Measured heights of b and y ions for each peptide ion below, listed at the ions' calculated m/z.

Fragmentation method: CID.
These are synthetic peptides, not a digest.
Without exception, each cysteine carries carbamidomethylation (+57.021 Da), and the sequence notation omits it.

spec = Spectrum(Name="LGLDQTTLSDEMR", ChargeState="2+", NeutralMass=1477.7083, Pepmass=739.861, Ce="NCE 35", ions=[(284.197, 30, "b3"), (306.159, 140, "y2"), (399.224, 210, "b4"), (426.200, 10, "y7^2"), (435.202, 170, "y3"), (527.282, 110, "b5"), (540.753, 30, "y9^2"), (550.229, 290, "y4"), (598.267, 40, "y10^2"), (628.330, 110, "b6"), (637.261, 1000, "y5"), (654.809, 150, "y11^2"), (683.319, 90, "y12^2"), (729.378, 90, "b7"), (750.345, 460, "y6"), (842.462, 180, "b8"), (851.393, 730, "y7"), (929.494, 50, "b9"), (952.440, 740, "y8"), (1044.521, 120, "b10"), (1080.499, 400, "y9"), (1173.563, 70, "b11"), (1195.526, 310, "y10"), (1304.604, 50, "b12"), (1308.610, 20, "y11"), (1365.631, 20, "y12")])

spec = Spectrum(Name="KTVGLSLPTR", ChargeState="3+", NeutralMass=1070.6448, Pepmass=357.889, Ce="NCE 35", ions=[(187.113, 180, "y3^2"), (243.655, 40, "y4^2"), (276.167, 20, "y2"), (287.171, 50, "y5^2"), (293.682, 30, "b6^2"), (350.224, 520, "b7^2"), (372.224, 10, "y7^2"), (373.219, 1000, "y3"), (386.240, 20, "b4"), (486.303, 40, "y4"), (499.324, 80, "b5"), (573.336, 20, "y5"), (586.356, 150, "b6"), (699.440, 100, "b7")])

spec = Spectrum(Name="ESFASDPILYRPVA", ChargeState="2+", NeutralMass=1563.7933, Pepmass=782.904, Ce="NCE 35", ions=[(286.176, 120, "y3"), (435.187, 20, "b4"), (442.277, 580, "y4"), (522.219, 40, "b5"), (565.814, 20, "y10^2"), (601.332, 50, "y11^2"), (605.341, 540, "y5"), (637.246, 290, "b6"), (640.320, 60, "b11^2"), (674.867, 30, "y12^2"), (688.846, 220, "b12^2"), (718.425, 400, "y6"), (734.299, 30, "b7"), (738.380, 1000, "b13^2"), (831.509, 50, "y7"), (847.383, 250, "b8"), (928.561, 990, "y8"), (960.467, 330, "b9"), (1043.588, 240, "y9"), (1123.531, 530, "b10"), (1130.620, 240, "y10"), (1279.632, 420, "b11")])

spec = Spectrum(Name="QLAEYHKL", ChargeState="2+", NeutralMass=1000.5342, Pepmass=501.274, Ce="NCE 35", ions=[(242.150, 326, "b2"), (260.197, 457, "y2"), (313.187, 130, "b3"), (371.680, 43, "b6^2"), (380.703, 239, "y6^2"), (397.256, 391, "y3"), (435.727, 674, "b7^2"), (437.245, 65, "y7^2"), (442.230, 109, "b4"), (560.319, 543, "y4"), (605.293, 43, "b5"), (689.362, 261, "y5"), (742.352, 239, "b6"), (760.399, 1000, "y6"), (870.447, 65, "b7"), (873.483, 43, "y7")])

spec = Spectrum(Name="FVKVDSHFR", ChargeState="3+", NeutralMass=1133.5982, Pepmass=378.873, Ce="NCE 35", ions=[(175.119, 20, "y1"), (230.127, 130, "y3^2"), (247.144, 90, "b2"), (273.643, 1000, "y4^2"), (322.187, 230, "y2"), (331.156, 30, "y5^2"), (407.216, 30, "b7^2"), (444.738, 1000, "y7^2"), (459.246, 40, "y3"), (474.307, 20, "b4"), (494.272, 130, "y8^2"), (546.278, 50, "y4"), (589.334, 320, "b5"), (661.305, 80, "y5"), (760.374, 80, "y6")])

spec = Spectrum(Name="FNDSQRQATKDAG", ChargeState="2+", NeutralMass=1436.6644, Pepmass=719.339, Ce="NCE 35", ions=[(262.103, 30, "y3"), (377.146, 40, "b3"), (390.198, 100, "y4"), (464.178, 20, "b4"), (487.754, 30, "y9^2"), (491.246, 100, "y5"), (524.744, 30, "b9^2"), (531.270, 320, "y10^2"), (562.283, 40, "y6"), (588.784, 230, "y11^2"), (592.236, 20, "b5"), (645.805, 1000, "y12^2"), (681.823, 670, "b12^2"), (690.342, 20, "y7"), (748.337, 80, "b6"), (846.443, 60, "y8"), (876.396, 120, "b7"), (947.433, 330, "b8"), (974.501, 30, "y9"), (1048.481, 390, "b9"), (1061.533, 50, "y10"), (1176.560, 100, "y11")])

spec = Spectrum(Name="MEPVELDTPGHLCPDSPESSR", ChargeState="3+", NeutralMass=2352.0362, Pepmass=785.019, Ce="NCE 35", ions=[(586.254, 42, "b5"), (662.310, 42, "y6"), (719.823, 208, "y13^2"), (740.334, 83, "b13^2"), (770.346, 125, "y14^2"), (777.337, 83, "y7"), (827.860, 292, "y15^2"), (874.390, 83, "y8"), (884.402, 292, "y16^2"), (915.413, 42, "b8"), (948.923, 375, "y17^2"), (998.457, 83, "y18^2"), (1046.984, 1000, "y19^2")])

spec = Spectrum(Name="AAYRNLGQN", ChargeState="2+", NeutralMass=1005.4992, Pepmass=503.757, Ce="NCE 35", ions=[(261.119, 130, "y2"), (306.145, 30, "b3"), (318.141, 380, "y3"), (373.701, 50, "b7^2"), (431.225, 110, "y4"), (432.720, 550, "y7^2"), (437.730, 960, "b8^2"), (462.246, 150, "b4"), (468.238, 80, "y8^2"), (545.268, 110, "y5"), (576.289, 120, "b5"), (689.373, 1000, "b6"), (701.369, 110, "y6"), (746.394, 370, "b7"), (864.432, 170, "y7"), (874.453, 960, "b8")])

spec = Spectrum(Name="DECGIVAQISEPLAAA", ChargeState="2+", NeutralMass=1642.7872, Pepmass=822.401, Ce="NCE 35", ions=[(405.107, 22, "b3"), (442.266, 560, "y5"), (462.129, 44, "b4"), (571.309, 154, "y6"), (575.213, 330, "b5"), (658.341, 593, "y7"), (674.281, 483, "b6"), (745.319, 385, "b7"), (771.425, 736, "y8"), (873.377, 703, "b8"), (899.483, 363, "y9"), (970.520, 571, "y10"), (986.461, 1000, "b9"), (1069.589, 417, "y11"), (1073.493, 242, "b10"), (1182.673, 33, "y12"), (1202.536, 637, "b11"), (1239.694, 33, "y13"), (1412.673, 88, "b13"), (1483.710, 66, "b14")])

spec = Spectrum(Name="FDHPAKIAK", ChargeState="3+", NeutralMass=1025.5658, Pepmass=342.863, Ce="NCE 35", ions=[(109.579, 60, "y2^2"), (147.113, 60, "y1"), (166.121, 40, "y3^2"), (200.584, 40, "b3^2"), (218.150, 50, "y2"), (230.168, 20, "y4^2"), (263.103, 230, "b2"), (265.687, 10, "y5^2"), (284.629, 30, "b5^2"), (314.213, 460, "y6^2"), (331.234, 280, "y3"), (382.742, 740, "y7^2"), (400.162, 230, "b3"), (405.219, 60, "b7^2"), (440.256, 1000, "y8^2"), (459.329, 50, "y4"), (530.366, 20, "y5"), (568.251, 40, "b5"), (627.419, 170, "y6"), (696.346, 20, "b6")])

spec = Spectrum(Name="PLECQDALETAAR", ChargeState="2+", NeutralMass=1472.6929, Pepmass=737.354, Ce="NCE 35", ions=[(211.144, 50, "b2"), (246.156, 60, "y2"), (317.193, 120, "y3"), (340.187, 300, "b3"), (418.241, 600, "y4"), (487.749, 10, "y9^2"), (500.217, 160, "b4"), (547.283, 770, "y5"), (567.764, 120, "y10^2"), (628.276, 220, "b5"), (632.285, 80, "y11^2"), (660.367, 610, "y6"), (688.827, 140, "y12^2"), (731.405, 590, "y7"), (743.303, 100, "b6"), (814.340, 140, "b7"), (846.432, 940, "y8"), (927.424, 190, "b8"), (974.490, 560, "y9"), (1056.467, 240, "b9"), (1134.521, 1000, "y10"), (1157.514, 70, "b10"), (1228.551, 40, "b11"), (1263.563, 960, "y11"), (1299.589, 50, "b12"), (1376.647, 90, "y12")])

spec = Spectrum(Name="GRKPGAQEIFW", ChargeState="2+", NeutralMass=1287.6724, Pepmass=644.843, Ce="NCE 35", ions=[(205.097, 70, "y1"), (214.130, 40, "b2"), (284.172, 60, "b6^2"), (342.225, 100, "b3"), (348.201, 40, "b7^2"), (352.166, 290, "y2"), (412.722, 120, "b8^2"), (465.250, 20, "y3"), (469.264, 330, "b9^2"), (496.299, 20, "b5"), (542.799, 1000, "b10^2"), (567.336, 90, "b6"), (594.292, 10, "y4"), (616.333, 10, "y10^2"), (695.395, 120, "b7"), (824.437, 180, "b8"), (937.521, 520, "b9"), (947.462, 110, "y8"), (1075.557, 30, "y9"), (1084.590, 100, "b10")])

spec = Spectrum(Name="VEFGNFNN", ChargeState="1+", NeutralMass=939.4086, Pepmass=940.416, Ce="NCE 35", ions=[(376.187, 20, "b3"), (394.172, 30, "y3"), (433.208, 20, "b4"), (508.215, 30, "y4"), (547.251, 90, "b5"), (565.237, 80, "y5"), (694.320, 350, "b6"), (712.305, 1000, "y6"), (808.362, 330, "b7"), (841.348, 30, "y7")])